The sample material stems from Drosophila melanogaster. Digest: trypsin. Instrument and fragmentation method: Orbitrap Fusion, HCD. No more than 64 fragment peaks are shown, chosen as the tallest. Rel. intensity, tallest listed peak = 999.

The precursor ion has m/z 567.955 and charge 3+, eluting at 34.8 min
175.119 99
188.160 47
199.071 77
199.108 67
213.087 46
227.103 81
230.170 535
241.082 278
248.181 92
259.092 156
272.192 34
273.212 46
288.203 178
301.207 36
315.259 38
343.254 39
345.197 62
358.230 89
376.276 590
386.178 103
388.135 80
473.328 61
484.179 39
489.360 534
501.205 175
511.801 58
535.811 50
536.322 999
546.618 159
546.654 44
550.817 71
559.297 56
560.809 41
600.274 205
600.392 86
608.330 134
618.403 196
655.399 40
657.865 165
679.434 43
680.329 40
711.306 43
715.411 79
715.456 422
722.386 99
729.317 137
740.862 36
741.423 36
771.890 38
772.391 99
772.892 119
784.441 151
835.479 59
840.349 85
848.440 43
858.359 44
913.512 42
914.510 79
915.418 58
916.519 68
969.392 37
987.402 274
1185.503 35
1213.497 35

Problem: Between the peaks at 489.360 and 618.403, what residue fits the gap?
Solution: The distance between the peaks is 129.043, which fits the residue mass of glutamate (E), 129.043.

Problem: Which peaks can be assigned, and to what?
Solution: 376.276 (y1), 489.360 (y2), 618.403 (y3), 715.456 (y4), 358.230 (y4 2+), 550.817 (y7 2+), 608.330 (y8 2+), 657.865 (y9 2+), 722.386 (y10 2+), 259.092 (b2), 388.135 (b3), 987.402 (b8), 1213.497 (b10), 600.392 (y3-H2O), 241.082 (b2-H2O), 969.392 (b8-H2O), 1185.503 (a10), 199.108 (int(PE-CO)), 213.087 (int(DP)), 227.103 (int(PE)), 386.178 (int(DRN)), 501.205 (int(DRND)), 230.170 (tag ion)

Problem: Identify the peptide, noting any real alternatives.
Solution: {"[Acetyl]-SEEVDRNDPELK[TMT6plex]": 0.99}